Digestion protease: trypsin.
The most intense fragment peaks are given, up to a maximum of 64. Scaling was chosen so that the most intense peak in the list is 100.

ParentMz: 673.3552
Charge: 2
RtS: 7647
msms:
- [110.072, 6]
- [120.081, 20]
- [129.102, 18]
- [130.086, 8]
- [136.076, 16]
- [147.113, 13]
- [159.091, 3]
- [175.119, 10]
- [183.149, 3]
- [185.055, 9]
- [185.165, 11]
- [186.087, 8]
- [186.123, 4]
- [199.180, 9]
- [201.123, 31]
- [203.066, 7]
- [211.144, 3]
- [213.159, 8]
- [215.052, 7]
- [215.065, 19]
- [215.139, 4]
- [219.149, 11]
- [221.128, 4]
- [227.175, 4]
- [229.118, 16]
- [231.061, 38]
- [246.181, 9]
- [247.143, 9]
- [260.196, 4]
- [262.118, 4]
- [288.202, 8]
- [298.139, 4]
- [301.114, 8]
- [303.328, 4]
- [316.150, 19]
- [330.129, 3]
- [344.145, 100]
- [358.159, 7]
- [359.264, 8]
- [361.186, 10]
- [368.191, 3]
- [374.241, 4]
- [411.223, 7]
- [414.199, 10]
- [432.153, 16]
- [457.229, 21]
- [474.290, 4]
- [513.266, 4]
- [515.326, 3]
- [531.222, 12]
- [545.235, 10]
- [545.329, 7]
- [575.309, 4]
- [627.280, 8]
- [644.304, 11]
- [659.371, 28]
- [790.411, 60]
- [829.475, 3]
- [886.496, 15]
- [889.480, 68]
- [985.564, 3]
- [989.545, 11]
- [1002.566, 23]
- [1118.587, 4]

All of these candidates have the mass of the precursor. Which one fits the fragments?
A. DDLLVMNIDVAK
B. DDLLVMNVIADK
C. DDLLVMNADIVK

Best fit: C
Matched b and y fragment ions: 9 for A, 9 for B and 12 for C.

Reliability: 0.99
What each peak is:
147.113 y1
246.181 y2
359.264 y3
474.290 y4
545.329 y5
659.371 y6
790.411 y7
889.480 y8
1002.566 y9
231.061 b2
344.145 b3
457.229 b4
129.102 y1-H2O
130.086 y1-NH3
203.066 a2
316.150 a3
185.165 int LV-CO
186.087 int NA
199.180 int LL-CO
201.123 int DL-CO
213.159 int LV
227.175 int LL
229.118 int DL
301.114 int NAD
414.199 int NADI
432.153 int MNAD